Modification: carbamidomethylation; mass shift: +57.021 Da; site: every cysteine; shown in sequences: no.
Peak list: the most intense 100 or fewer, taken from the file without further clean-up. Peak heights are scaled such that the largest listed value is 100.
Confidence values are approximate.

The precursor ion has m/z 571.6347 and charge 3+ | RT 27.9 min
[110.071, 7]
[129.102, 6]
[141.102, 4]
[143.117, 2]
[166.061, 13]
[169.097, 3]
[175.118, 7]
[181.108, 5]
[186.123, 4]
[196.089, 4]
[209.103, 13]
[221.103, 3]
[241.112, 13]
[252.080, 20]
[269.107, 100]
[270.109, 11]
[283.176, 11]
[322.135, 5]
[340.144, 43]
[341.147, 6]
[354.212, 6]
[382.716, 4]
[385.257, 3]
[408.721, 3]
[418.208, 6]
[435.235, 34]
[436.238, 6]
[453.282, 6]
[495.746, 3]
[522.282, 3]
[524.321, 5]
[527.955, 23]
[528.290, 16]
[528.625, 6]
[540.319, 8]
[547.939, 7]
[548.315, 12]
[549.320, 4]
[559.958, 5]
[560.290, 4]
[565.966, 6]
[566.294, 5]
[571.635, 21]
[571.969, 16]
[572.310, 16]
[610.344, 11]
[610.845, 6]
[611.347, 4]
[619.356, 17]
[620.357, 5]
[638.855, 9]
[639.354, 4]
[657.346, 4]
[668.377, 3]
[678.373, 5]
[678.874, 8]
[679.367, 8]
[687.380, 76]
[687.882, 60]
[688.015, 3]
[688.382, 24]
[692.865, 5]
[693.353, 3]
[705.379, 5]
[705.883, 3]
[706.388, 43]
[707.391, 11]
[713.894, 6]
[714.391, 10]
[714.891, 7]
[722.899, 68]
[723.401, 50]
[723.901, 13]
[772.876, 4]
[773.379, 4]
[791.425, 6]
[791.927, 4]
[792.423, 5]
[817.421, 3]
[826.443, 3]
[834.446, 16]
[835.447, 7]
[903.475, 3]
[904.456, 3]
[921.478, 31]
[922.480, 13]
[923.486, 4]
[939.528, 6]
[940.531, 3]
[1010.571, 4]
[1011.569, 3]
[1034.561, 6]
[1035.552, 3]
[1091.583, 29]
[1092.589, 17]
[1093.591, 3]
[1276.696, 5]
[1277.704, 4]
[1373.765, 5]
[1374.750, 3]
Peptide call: MHAPGKGLSQSALPYR
Confidence: very strong
Modifications: none
Monoisotopic mass: 1711.8828 Da
Precursor error: -0.3 ppm
Intensity explained: 85%
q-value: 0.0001
Organism: Homo sapiens
Identified fragments: imm. H 110.071 | internal AP-CO 141.102 | internal AP 169.097 | y1 175.118 | internal HA-CO 181.108 | internal GK 186.123 | internal HA 209.103 | a2 241.112 | b2 269.107 | b2 M+1 270.109 | internal PGK 283.176 | b3-H2O 322.135 | b3 340.144 | b3 M+1 341.147 | internal APGK 354.212 | y7-H2O++ 408.721 | y3-NH3 418.208 | y3 435.235 | y3 M+1 436.238 | internal PGKGL 453.282 | b10-NH3++ 495.746 | y15+++ 527.955 | y15+++ M+1 528.290 | y15+++ M+2 528.625 | y4 548.315 | y4 M+1 549.320 | precursor+++ 571.635 | precursor+++ M+1 571.969 | y11++ 610.344 | y11++ M+1 610.845 | y11++ M+2 611.347 | y5 619.356 | y5 M+1 620.357 | y12++ 638.855 | y12++ M+1 639.354 | y13-H2O++ 678.373 | y13-NH3++ 678.874 | y13++ 687.380 | y13++ M+1 687.882 | y13++ M+2 688.382 | y6 706.388 | y6 M+1 707.391 | y14-H2O++ 713.894 | y14-NH3++ 714.391 | y14-NH3++ M+1 714.891 | y14++ 722.899 | y14++ M+1 723.401 | y14++ M+2 723.901 | y15++ 791.425 | y15++ M+1 791.927 | y15++ M+2 792.423 | y7-NH3 817.421 | y7 834.446 | y7 M+1 835.447 | y8-H2O 903.475 | y8-NH3 904.456 | y8 921.478 | y8 M+1 922.480 | y8 M+2 923.486 | y9 1034.561 | y10 1091.583 | y10 M+1 1092.589 | y10 M+2 1093.591 | y12 1276.696 | y12 M+1 1277.704 | y13 1373.765

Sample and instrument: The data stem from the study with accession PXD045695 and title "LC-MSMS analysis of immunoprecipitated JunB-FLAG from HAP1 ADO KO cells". The sample was obtained from Homo sapiens. Sample details: strain: HAP1; material: cells; genotype: ADO knockout, transfected with JUNB-FLAG plasmid; health: chronic myelogenous leukemia derived cell line; treatment: non-targeting control siRNA; dose: 25 nM siRNA; medium: IMDM; extract: JUNB-FLAG immunoprecipitation (Flag-Trap), Arg-C digest. The mass spectrometer used was Orbitrap Eclipse, with HCD as the fragmentation method.